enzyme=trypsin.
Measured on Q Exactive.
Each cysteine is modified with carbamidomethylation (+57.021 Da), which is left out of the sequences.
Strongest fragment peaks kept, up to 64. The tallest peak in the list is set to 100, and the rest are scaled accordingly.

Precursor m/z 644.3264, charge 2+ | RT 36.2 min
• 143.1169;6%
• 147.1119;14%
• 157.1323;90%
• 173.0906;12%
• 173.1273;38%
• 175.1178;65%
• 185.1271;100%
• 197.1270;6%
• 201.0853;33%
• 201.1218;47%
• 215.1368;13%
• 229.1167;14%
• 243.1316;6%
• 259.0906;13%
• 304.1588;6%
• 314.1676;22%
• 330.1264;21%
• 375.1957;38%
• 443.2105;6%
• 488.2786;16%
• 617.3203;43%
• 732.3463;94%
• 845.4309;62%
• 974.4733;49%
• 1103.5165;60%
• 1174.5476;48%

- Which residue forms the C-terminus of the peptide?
  It is arginine (R).

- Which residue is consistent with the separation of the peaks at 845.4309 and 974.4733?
  Gap 129.0424: glutamate (E), residue mass 129.0426.

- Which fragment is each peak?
  175.1178: y_1, 304.1588: y_2, 732.3463: y_6, 845.4309: y_7, 974.4733: y_8, 1103.5165: y_9, 1174.5476: y_10, 185.1271: b_2, 314.1676: b_3, 443.2105: b_4, 157.1323: a_2, 173.0906: int. AE-28, 201.0853: int. AE, 215.1368: int. EL-28, 243.1316: int. EL, 259.0906: int. EE, 330.1264: int. AEE

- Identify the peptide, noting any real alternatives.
  LAEELVAEEER, probability 99%

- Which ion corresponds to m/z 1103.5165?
  Peak at m/z 1103.5165, assigned y_9: the last 9 residues (EELVAEEER), charge 1+.

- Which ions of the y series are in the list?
  y1, y2, y6, y7, y8, y9 and y10.

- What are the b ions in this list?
  b2, b3 and b4.